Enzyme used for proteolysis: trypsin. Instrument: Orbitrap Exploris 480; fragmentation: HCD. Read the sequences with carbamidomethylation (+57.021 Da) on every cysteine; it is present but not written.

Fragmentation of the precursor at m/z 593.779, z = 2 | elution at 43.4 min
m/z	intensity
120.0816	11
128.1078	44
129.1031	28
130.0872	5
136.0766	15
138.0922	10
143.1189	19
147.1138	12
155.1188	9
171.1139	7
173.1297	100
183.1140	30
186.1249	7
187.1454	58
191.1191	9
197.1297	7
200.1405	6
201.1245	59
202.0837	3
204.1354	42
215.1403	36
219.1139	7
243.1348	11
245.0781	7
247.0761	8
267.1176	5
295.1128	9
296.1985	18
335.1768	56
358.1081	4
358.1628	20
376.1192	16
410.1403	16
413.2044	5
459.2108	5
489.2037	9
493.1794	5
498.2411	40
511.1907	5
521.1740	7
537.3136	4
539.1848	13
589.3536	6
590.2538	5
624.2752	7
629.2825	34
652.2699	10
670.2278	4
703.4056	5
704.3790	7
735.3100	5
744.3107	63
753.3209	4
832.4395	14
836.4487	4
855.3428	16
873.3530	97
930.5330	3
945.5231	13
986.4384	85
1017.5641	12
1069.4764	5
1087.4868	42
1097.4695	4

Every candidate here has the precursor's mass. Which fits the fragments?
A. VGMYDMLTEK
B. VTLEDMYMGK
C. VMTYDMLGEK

Option B. Matched b and y ions per candidate: 2 for A, 10 for B and 2 for C.

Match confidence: confident
Matched peaks: 147.1138 y1 | 204.1354 y2 | 335.1768 y3 | 498.2411 y4 | 629.2825 y5 | 744.3107 y6 | 873.3530 y7 | 986.4384 y8 | 1087.4868 y9 | 201.1245 b2 | 129.1031 y1-H2O | 130.0872 y1-NH3 | 186.1249 y2-H2O | 855.3428 y7-H2O | 1069.4764 y9-H2O | 183.1140 b2-H2O | 296.1985 b3-H2O | 173.1297 a2 | 187.1454 int TL-CO | 197.1297 int TL-H2O | 215.1403 int TL | 243.1348 int LE | 245.0781 int ED | 247.0761 int DM | 267.1176 int MY-CO | 295.1128 int MY | 358.1081 int EDM-H2O | 358.1628 int LED | 376.1192 int EDM | 410.1403 int DMY | 459.2108 int TLED | 489.2037 int LEDM | 539.1848 int EDMY | 136.0766 immonium Y